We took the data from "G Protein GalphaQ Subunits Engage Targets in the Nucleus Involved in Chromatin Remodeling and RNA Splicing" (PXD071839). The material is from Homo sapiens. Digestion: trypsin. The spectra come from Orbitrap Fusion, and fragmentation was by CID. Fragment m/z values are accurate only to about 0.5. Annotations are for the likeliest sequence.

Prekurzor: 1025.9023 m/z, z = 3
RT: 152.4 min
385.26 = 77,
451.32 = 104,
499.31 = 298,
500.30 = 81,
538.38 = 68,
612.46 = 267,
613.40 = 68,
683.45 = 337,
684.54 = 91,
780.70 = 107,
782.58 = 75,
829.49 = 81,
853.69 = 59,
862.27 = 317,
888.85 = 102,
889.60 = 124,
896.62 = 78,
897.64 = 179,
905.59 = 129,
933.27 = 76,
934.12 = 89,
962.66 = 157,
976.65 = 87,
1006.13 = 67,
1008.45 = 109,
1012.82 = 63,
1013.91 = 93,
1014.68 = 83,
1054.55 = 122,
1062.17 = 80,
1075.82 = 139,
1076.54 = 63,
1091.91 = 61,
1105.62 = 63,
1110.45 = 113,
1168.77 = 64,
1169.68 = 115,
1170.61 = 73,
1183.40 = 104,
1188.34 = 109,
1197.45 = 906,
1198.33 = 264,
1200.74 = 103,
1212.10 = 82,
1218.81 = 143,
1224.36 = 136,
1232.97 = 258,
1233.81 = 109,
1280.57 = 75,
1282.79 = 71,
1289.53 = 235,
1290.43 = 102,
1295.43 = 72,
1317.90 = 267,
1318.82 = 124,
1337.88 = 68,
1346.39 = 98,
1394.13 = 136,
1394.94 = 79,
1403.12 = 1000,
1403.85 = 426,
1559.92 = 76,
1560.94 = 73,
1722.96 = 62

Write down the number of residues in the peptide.
26 residues long.

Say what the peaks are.
b24(2+) at 1403.12, b20(2+) at 1197.45, a11 at 1403.85, y6 at 683.45, b13(2+) at 862.27, y4 at 499.31, y5 at 612.46, b10 at 1317.90, b21(2+) at 1232.97, b22(2+) at 1289.53, b14(2+) at 897.64, b9 at 1218.81, b6 at 905.59, b10 13C at 1318.82, y10 at 1054.55, y11 at 1169.68, b20-18(2+) at 1188.34, b12(2+) at 780.70, b9-18 at 1200.74, b23(2+) at 1346.39, y6 13C at 684.54, y4 13C at 500.30, y8 at 896.62, y3 at 385.26, b12 at 1559.92, y7 at 782.58, b12 13C at 1560.94, y11 13C at 1170.61, y12 at 1282.79, y5 13C at 613.40, b8 at 1105.62, b13 at 1722.96

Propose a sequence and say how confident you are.
[+304.2071]-EVVSSVLSLVNQYALDGTNVAINIPR [0.99]